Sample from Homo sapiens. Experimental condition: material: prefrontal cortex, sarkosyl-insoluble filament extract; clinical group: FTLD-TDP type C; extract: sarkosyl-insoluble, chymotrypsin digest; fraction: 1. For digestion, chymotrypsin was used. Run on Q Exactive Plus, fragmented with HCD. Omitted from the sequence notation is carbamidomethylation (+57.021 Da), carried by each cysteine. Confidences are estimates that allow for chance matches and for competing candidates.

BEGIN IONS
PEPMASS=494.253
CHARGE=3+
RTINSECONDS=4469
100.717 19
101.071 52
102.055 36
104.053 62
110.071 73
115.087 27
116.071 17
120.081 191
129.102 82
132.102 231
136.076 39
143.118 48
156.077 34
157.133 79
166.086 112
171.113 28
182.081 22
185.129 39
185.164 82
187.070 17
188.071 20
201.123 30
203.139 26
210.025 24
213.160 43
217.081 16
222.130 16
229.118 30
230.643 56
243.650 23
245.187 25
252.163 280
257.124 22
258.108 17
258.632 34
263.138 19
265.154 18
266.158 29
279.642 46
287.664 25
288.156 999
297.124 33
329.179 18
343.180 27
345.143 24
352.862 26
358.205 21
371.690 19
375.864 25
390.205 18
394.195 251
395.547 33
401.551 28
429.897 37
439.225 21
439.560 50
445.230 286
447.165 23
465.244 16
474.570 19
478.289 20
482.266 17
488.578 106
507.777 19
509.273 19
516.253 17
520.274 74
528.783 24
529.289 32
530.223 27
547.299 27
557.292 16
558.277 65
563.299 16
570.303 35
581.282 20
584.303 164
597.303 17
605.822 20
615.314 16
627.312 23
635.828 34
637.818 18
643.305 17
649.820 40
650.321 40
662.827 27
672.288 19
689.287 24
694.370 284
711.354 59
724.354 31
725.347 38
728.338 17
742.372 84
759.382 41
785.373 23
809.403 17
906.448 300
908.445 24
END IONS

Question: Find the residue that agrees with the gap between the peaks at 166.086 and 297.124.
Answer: The step is 131.038; methionine (M) has residue mass 131.040 and matches it.

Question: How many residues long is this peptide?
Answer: 11 residues in total.

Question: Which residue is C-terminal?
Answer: Phenylalanine, written F.

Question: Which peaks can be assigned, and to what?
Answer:
* 288.156 = b4++
* 906.448 = y7
* 694.370 = y5
* 394.195 = b6++
* 120.081 = immonium F
* 584.303 = b9-NH3++
* 166.086 = y1
* 488.578 = precursor-NH3+++
* 520.274 = b8-NH3++
* 558.277 = b4-NH3
* 104.053 = immonium M
* 230.643 = b3++
* 101.071 = immonium Q
* 279.642 = b4-NH3++
* 650.321 = b10-NH3++ isotope
* 649.820 = b10-NH3++
* 297.124 = y2
* 529.289 = int(LRQM)
* 229.118 = int(DL)
* 201.123 = int(DL-CO)
* 662.827 = y10++
* 528.783 = b8++
* 581.282 = y4
* 809.403 = y6
* 516.253 = int(FRDP)
* 222.130 = b3-NH3++
* 557.292 = b4-H2O

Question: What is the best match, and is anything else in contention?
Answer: RFRDPDLRQMF
Reliability: 0.99

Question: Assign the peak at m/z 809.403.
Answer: At m/z 809.403: y6, corresponding to the last 6 residues (DLRQMF), charge 1+.